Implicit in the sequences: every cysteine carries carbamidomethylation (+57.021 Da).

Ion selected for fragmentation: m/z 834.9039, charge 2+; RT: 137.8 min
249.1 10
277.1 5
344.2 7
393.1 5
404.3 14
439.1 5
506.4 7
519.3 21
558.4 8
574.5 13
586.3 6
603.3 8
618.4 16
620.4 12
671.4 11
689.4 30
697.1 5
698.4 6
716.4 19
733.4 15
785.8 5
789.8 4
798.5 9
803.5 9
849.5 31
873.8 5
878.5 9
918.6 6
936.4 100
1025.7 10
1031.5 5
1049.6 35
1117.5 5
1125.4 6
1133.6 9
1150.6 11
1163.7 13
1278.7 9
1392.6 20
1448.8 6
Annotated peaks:
404.3  y4
519.3  y5
618.4  y6
689.4  y7
849.5  y8
936.4  y9
1049.6  y10
1163.7  y11
1278.7  y12
1392.6  y13
697.1  y13 2+
277.1  b2
506.4  b4
620.4  b5
733.4  b6
1150.6  b10
671.4  y7-H2O
918.6  y9-H2O
1031.5  y10-H2O
603.3  b5-NH3
716.4  b6-NH3
803.5  b7-NH3
1133.6  b10-NH3
1448.8  b13-NH3
249.1  a2
Rank 1: YLNDNLSCAVDSLGK - 99%
Elemental formula: C70H113N19O26S; Error: +6.4 ppm; Bond coverage: 10 of 14; Protein match: T-complex protein 1 subunit alpha (CGC20_35015, A0A3Q8IJL9); Residues: 135-149; Species: Leishmania donovani; Precursor neutral mass: 1667.793 Da

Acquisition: The biological material was derived from Leishmania donovani. Sample details: strain: HU3; material: promastigote cells; time: mid-logarithmic growth phase; medium: RPMI with 10% fetal bovine serum and hemin. Proteins were digested with trypsin. The mass spectrometer used for acquisition was LTQ Orbitrap Velos. The fragment scans are low resolution (about ±0.5 m/z).